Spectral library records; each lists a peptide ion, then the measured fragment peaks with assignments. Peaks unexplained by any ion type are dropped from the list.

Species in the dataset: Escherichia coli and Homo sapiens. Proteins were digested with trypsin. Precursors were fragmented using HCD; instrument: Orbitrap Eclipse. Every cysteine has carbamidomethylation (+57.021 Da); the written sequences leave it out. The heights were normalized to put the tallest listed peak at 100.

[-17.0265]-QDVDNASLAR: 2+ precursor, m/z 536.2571
86.096:100 <imm. L/I>
175.119:44 <y1>
246.156:33 <y2>
298.140:26 <a3>
359.241:27 <y3>
446.273:80 <y4>
517.310:55 <y5>
626.242:22 <b6>
631.352:50 <y6>
729.353:31 <y7-NH3>
746.379:48 <y7>
Certainty: near certain